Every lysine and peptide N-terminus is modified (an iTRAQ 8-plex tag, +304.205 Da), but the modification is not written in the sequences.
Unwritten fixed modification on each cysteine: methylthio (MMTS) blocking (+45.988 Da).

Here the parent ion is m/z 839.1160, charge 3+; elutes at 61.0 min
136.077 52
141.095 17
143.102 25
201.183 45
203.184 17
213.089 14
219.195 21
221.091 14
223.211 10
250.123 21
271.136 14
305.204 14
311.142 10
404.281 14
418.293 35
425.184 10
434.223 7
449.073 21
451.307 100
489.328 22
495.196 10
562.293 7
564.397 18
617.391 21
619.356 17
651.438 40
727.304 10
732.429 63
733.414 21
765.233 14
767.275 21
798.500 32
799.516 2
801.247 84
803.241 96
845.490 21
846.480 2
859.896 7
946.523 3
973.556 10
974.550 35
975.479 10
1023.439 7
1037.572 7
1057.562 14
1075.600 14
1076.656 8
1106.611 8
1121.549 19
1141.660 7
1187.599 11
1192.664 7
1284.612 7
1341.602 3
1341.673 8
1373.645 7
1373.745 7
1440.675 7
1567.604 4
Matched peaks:
y2 564.397
y3 651.438
y4 798.500
y6 1075.600
b1 418.293
b2 489.328
b3 617.391
b4 732.429
b5 845.490
b6 974.550
b9 1341.673
immonium Y 136.077
Peptide candidates:
* IAQDLEM(ox)YGVNYFSIK | 99%
Chemical formula: C101[13C]14H179N25[15N]2O33S; Monoisotopic mass: 2514.3290 Da; Explained intensity: 31%; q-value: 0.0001; Protein match: Moesin (MSN, P26038); Position in protein: 194-209; Species: Homo sapiens; Neutral mass: 2514.326 Da; Order not shown by the fragments: M7-G9, N11-Y12, I15-K16

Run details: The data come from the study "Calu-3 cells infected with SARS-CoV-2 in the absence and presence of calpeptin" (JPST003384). organism=Homo sapiens. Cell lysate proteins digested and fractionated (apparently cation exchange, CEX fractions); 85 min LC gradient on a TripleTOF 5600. Peptides were produced with trypsin as the protease. MS used: TripleTOF 5600.